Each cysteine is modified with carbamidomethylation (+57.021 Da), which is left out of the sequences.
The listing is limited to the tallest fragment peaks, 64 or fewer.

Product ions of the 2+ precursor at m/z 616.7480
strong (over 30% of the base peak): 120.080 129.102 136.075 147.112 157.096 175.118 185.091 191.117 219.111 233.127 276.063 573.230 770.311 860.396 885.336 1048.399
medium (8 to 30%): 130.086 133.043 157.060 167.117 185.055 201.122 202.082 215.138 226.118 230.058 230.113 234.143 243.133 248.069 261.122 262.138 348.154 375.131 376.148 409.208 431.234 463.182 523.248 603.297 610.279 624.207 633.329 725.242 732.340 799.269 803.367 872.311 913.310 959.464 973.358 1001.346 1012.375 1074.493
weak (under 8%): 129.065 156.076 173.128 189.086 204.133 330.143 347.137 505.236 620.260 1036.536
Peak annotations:
| m/z | ion |
|---|---|
| 147.112 | y(1) |
| 262.138 | y(2) |
| 409.208 | y(3) |
| 523.248 | y(4) |
| 610.279 | y(5) |
| 770.311 | y(6) |
| 885.336 | y(7) |
| 1048.399 | y(8) |
| 573.230 | y(9)^2 |
| 185.091 | b(2) |
| 348.154 | b(3) |
| 463.182 | b(4) |
| 129.102 | y(1)-H2O |
| 130.086 | y(1)-NH3 |
| 505.236 | y(4)-H2O |
| 330.143 | b(3)-H2O |
| 157.096 | a(2) |
| 202.082 | internal SN |
| 230.058 | internal CS-H2O |
| 233.127 | internal PY-CO |
| 248.069 | internal CS |
| 261.122 | internal PY |
| 276.063 | internal DC |
| 376.148 | internal PYD |
| 120.080 | imm(F) |
| 133.043 | imm(C(cam)) |
| 136.075 | imm(Y) |
Candidate: SPYDCSNFDK (prob. 0.99)
Formula: C52H73N13O20S
Theoretical neutral mass: 1231.4816 Da
Cleavages seen: 9 of 9
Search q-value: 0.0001
Species: Mus musculus
Neutral mass: 1231.481 Da
Order not shown by the fragments: none

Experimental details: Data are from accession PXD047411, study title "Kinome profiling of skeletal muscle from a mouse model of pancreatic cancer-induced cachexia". Sample organism: Mus musculus. The sample: strain: C57BL/6J; material: quadriceps muscle; extract: multiplexed kinase inhibitor bead enrichment. Cleavage enzyme: trypsin. Fragmentation by HCD; spectra measured on Q Exactive HF.